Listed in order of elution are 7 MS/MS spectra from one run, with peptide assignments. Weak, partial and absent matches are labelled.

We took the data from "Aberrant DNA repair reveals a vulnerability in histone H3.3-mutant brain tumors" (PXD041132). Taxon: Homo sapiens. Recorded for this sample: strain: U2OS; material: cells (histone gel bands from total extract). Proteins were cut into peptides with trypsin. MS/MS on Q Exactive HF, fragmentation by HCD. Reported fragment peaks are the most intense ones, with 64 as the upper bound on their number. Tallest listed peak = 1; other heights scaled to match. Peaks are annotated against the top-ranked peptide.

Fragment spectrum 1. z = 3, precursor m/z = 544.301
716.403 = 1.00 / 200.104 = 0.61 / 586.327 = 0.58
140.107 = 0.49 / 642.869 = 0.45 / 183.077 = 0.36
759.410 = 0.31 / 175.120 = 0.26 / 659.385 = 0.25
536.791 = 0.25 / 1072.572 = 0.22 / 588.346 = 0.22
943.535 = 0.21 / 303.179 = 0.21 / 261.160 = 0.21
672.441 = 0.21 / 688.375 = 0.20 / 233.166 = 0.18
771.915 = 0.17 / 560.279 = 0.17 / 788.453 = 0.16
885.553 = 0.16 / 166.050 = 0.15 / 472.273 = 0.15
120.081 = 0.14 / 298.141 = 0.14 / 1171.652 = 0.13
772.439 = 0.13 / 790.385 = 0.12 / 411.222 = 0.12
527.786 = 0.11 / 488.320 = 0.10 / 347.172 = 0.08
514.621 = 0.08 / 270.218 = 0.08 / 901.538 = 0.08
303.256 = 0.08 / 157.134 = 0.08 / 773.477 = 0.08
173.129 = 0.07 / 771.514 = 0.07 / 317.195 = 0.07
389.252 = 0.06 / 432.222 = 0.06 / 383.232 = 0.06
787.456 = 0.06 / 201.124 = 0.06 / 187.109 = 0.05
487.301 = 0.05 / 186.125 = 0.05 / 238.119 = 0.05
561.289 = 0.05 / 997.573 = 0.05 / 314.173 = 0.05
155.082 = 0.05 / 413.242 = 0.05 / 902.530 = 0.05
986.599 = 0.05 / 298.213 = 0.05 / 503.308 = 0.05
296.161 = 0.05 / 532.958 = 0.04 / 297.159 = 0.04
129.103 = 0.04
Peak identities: {"y1": 175.12, "y2": 303.18, "y3": 432.22, "y4": 560.28, "y6": 759.41, "y8": 1072.57, "y8(2+)": 536.79, "y9": 1171.65, "y9(2+)": 586.33, "y10(2+)": 642.87, "y11(2+)": 716.40, "b2": 200.10, "b3": 347.17, "b6": 688.38, "b8": 943.54, "b8(2+)": 472.27, "y8-18(2+)": 527.79, "y12-17(2+)": 771.92, "b2-17": 183.08, "internal FL-28": 233.17, "internal FL": 261.16, "internal EK(+56.03)-18": 296.16, "internal EK(+56.03)": 314.17, "internal VEK(+56.03)": 413.24, "F immonium": 120.08}
Sequence: AQFLVEK(+56.03)AKQEQR
Certainty: fairly high
Elemental formula: C72H119N21O22; From protein: Prohibitin-2 (PHB2, Q99623); Taxon: Homo sapiens; Residues whose order the peaks leave open: A1-Q2

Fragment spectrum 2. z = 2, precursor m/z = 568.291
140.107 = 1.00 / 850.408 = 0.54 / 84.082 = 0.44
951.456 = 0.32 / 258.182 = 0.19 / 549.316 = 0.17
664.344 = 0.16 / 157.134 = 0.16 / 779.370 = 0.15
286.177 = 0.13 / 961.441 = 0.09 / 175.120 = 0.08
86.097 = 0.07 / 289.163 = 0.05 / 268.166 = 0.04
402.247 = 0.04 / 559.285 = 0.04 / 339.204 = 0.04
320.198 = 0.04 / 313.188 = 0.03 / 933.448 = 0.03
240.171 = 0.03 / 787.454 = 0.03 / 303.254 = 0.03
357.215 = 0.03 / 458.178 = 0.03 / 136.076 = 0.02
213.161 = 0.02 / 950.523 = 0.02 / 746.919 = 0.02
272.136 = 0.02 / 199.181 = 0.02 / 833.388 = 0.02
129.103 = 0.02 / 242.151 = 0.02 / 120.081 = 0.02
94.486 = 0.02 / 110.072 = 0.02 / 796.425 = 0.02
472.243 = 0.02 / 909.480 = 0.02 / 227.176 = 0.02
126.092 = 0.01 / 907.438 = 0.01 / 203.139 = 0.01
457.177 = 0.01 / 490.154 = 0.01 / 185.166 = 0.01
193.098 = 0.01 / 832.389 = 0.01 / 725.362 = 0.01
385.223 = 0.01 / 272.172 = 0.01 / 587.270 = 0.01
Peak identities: {"y1": 175.12, "y2": 289.16, "y3": 402.25, "y4": 549.32, "y5": 664.34, "y6": 779.37, "y7": 850.41, "y8": 951.46, "b2": 286.18, "b3": 357.22, "b4": 472.24, "b5": 587.27, "y2-17": 272.14, "y3-17": 385.22, "y7-17": 833.39, "y8-18": 933.45, "b2-18": 268.17, "b3-18": 339.20, "a1": 157.13, "a2": 258.18, "prec-18(2+)": 559.29, "L/I immonium": 86.10, "F immonium": 120.08}
Sequence: K(+56.03)TADDFLNR
Certainty: fairly high
Elemental formula: C49H78N14O17; From protein: Cyclin-H (CCNH, P51946); Taxon: Homo sapiens; Residues whose order the peaks leave open: none

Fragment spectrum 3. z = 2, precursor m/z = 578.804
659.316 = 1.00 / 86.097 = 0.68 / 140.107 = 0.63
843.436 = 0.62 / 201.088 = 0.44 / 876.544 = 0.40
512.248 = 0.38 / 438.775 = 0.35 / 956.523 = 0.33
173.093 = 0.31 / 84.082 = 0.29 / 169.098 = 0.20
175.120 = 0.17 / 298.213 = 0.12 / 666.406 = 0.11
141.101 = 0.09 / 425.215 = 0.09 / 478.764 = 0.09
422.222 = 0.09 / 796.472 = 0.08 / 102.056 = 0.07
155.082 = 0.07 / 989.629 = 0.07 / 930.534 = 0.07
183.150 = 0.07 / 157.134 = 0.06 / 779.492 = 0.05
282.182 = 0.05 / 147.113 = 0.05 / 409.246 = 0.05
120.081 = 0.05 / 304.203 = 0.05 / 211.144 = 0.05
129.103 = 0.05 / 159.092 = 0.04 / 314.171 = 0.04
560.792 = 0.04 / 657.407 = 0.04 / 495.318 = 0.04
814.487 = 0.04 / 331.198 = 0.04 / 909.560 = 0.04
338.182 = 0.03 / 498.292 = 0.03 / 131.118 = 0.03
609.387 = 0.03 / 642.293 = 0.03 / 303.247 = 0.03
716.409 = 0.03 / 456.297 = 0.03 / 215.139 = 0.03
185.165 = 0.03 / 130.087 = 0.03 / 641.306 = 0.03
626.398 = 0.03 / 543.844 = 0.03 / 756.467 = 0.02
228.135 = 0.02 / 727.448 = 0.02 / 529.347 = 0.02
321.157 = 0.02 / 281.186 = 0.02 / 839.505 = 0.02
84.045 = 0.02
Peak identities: {"y1": 175.12, "y2": 338.18, "y3": 425.22, "y4": 512.25, "y5": 659.32, "y6": 843.44, "y6(2+)": 422.22, "y7": 956.52, "y7(2+)": 478.76, "b2": 201.09, "b3": 314.17, "b4": 498.29, "y2-17": 321.16, "y5-18": 641.31, "y5-17": 642.29, "a2": 173.09, "internal IK(+56.03)": 298.21, "E-18 immonium": 84.05, "L/I immonium": 86.10, "E immonium": 102.06, "F immonium": 120.08}
Sequence: AEIK(+56.03)FSSYR
Certainty: fairly high
Elemental formula: C53H81N13O16; From protein: Prostaglandin E synthase 2 (PTGES2, Q9H7Z7); Taxon: Homo sapiens; Residues whose order the peaks leave open: A1-E2

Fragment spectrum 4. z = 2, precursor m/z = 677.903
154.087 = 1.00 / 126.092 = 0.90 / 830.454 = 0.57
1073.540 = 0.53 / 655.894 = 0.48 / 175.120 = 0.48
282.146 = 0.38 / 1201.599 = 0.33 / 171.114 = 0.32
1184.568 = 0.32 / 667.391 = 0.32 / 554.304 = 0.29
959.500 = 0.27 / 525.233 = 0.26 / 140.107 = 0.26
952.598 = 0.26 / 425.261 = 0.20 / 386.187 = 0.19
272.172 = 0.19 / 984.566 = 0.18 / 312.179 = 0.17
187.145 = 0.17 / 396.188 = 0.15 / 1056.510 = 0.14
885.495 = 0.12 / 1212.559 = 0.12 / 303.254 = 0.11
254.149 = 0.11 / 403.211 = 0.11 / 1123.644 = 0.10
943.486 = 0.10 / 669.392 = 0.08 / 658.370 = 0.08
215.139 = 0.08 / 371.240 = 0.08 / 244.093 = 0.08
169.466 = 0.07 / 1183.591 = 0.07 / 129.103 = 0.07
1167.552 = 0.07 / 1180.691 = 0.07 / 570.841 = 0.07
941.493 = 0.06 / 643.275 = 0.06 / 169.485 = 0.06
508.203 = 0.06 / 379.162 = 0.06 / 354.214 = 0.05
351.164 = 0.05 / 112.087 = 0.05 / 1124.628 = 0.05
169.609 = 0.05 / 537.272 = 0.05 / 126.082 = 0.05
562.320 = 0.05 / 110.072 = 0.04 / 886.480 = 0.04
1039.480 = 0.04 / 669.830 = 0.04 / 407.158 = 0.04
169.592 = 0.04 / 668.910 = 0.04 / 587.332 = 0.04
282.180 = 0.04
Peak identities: {"y1": 175.12, "y3": 403.21, "y4": 587.33, "y5": 658.37, "y7": 885.50, "y8": 984.57, "y9(2+)": 570.84, "b2": 215.14, "b3": 371.24, "b8": 952.60, "b10": 1180.69, "y3-17": 386.19, "y9-17": 1123.64, "y9-17(2+)": 562.32, "b3-17": 354.21, "a2": 187.15, "prec-17(2+)": 669.39, "R-17 immonium": 112.09}
Sequence: TIRVNLAK(+56.03)PMR
Certainty: fairly high
Elemental formula: C59H107N19O15S; From protein: Peptidyl-prolyl cis-trans isomerase E (PPIE, Q9UNP9); Taxon: Homo sapiens; Residues whose order the peaks leave open: T1-I2, N5-L6, P9-M10

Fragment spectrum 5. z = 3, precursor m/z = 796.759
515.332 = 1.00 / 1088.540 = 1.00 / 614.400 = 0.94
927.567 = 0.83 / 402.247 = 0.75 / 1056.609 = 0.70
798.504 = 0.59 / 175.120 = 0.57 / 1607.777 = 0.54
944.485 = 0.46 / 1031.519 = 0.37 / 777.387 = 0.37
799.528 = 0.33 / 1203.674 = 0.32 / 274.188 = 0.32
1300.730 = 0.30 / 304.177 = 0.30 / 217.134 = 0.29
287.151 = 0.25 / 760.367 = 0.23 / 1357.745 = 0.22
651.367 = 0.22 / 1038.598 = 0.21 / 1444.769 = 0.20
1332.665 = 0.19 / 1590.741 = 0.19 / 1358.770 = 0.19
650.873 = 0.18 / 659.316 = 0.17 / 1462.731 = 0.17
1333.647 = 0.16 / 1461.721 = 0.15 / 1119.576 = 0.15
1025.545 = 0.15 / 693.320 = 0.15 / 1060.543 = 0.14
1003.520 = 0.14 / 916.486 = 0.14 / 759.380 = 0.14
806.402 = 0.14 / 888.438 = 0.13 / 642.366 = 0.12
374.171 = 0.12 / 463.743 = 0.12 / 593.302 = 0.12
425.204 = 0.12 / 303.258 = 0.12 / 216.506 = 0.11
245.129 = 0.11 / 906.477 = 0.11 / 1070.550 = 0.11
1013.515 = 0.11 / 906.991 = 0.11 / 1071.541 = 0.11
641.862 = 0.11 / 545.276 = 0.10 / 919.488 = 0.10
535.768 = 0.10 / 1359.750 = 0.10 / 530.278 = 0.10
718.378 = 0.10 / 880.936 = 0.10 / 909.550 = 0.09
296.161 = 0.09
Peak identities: {"y1": 175.12, "y2": 274.19, "y3": 402.25, "y4": 515.33, "y5": 614.40, "y7": 927.57, "y8": 1056.61, "y9": 1203.67, "y10": 1300.73, "y10(2+)": 650.87, "y11": 1357.75, "y12": 1444.77, "b2": 304.18, "b4": 530.28, "b5": 659.32, "b6": 760.37, "b7": 944.49, "b8": 1031.52, "b9": 1088.54, "b10(2+)": 593.30, "b11": 1332.67, "b12": 1461.72, "b13": 1590.74, "y7-18": 909.55, "y8-18": 1038.60, "y10-18(2+)": 641.86, "b2-17": 287.15, "b7-18(2+)": 463.74, "b8-18": 1013.52, "b9-18(2+)": 535.77, "a7": 916.49, "a8": 1003.52, "a9": 1060.54, "internal PF-28": 217.13, "internal PF": 245.13, "internal PFE": 374.17, "y10-18(2+) 13C": 642.37, "b12 13C": 1462.73}
Sequence: FRPEETK(+56.03)SGPFEEK(+56.03)VIQVR
Certainty: fairly high
Elemental formula: C108H170N28O33; From protein: Large ribosomal subunit protein uL2m (MRPL2, Q5T653); Taxon: Homo sapiens; Residues whose order the peaks leave open: F1-R2, P3-E4

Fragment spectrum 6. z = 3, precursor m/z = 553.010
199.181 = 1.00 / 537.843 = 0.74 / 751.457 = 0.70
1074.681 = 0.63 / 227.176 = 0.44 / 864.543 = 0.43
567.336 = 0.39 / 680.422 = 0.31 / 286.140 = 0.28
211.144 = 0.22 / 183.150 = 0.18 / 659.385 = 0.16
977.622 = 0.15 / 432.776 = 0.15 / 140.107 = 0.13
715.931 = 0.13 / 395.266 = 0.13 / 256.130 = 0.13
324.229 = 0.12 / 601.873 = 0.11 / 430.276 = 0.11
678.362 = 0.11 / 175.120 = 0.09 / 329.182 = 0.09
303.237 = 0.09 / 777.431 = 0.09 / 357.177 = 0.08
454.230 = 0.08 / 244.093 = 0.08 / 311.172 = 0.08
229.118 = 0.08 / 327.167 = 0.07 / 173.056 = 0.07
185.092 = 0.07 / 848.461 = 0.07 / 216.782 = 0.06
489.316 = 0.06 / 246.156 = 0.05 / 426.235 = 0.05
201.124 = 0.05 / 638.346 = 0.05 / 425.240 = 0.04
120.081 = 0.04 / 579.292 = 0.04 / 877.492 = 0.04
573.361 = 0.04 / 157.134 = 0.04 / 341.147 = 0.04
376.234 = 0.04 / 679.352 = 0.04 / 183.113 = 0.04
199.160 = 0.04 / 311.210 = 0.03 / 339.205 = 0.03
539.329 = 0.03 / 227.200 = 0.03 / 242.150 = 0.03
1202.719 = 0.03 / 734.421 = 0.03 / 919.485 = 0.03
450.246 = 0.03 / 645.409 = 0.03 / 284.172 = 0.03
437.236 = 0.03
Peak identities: {"y1": 175.12, "y2": 246.16, "y3": 430.28, "y4": 567.34, "y4(2+)": 284.17, "y5": 680.42, "y6": 751.46, "y6(2+)": 376.23, "y7": 864.54, "y7(2+)": 432.78, "y8(2+)": 489.32, "y9": 1074.68, "y9(2+)": 537.84, "y10(2+)": 573.36, "y11(2+)": 601.87, "y12(2+)": 659.39, "y13(2+)": 715.93, "b2": 227.18, "a2": 199.18, "internal DG": 173.06, "internal PL-28": 183.15, "internal LD-28": 201.12, "internal PL": 211.14, "internal LD": 229.12, "internal DGA": 244.09, "internal LDG": 286.14, "internal PLI": 324.23, "internal GAPL": 339.21, "internal DGAP": 341.15, "internal LDGA": 357.18, "internal APLI": 395.27, "internal PLIAIH": 645.41}
Sequence: LLLDGAPLIAIHK(+56.03)AR
Certainty: fairly high
Elemental formula: C77H133N21O19; From protein: Haloacid dehalogenase-like hydrolase domain-containing protein 2 (HDHD2, Q9H0R4); Taxon: Homo sapiens; Residues whose order the peaks leave open: none

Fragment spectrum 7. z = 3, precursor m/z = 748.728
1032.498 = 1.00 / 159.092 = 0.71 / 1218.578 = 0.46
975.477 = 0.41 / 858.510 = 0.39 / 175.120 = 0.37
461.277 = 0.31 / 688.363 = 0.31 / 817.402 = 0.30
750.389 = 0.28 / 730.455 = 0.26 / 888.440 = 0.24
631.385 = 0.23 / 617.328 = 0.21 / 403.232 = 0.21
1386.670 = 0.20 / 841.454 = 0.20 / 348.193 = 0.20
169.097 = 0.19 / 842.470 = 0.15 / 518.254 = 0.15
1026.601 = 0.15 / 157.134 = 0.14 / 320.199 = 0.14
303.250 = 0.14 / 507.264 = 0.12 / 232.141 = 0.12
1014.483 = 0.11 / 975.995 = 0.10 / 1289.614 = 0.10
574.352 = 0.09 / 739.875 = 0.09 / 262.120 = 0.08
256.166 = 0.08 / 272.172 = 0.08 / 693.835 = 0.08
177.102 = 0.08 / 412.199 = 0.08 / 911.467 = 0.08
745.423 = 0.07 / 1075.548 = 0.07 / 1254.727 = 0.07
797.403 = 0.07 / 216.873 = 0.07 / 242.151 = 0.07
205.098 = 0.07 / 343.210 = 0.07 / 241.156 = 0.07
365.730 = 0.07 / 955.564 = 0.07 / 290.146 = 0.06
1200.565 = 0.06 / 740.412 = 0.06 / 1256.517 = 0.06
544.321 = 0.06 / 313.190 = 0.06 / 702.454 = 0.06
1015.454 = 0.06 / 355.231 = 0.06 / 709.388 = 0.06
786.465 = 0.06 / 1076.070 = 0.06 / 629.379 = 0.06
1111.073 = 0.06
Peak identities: {"y1": 175.12, "y2": 290.15, "y3": 403.23, "y4": 518.25, "y5": 617.33, "y6": 688.36, "y7": 817.40, "y8": 888.44, "y9": 975.48, "y10": 1032.50, "y11": 1218.58, "y12": 1289.61, "y13": 1386.67, "y13(2+)": 693.84, "b2": 348.19, "b3": 461.28, "b5": 631.39, "b6": 730.46, "b6(2+)": 365.73, "b7": 858.51, "b8": 955.56, "b9": 1026.60, "y10-18": 1014.48, "y11-18": 1200.57, "a1": 157.13, "a2": 320.20, "a6": 702.45, "internal PA": 169.10, "internal PAWG": 412.20, "W immonium": 159.09}
Sequence: (+56.03)-KYLLGVQPAWGSAEAVDIDR
Certainty: low
Alternatives: K(+56.03)YLLGVQPAWGSAEAVDIDR - very low
Too few site-determining ions to place the modification firmly.
From protein: Mitochondrial-processing peptidase subunit alpha (PMPCA, Q10713); Taxon: Homo sapiens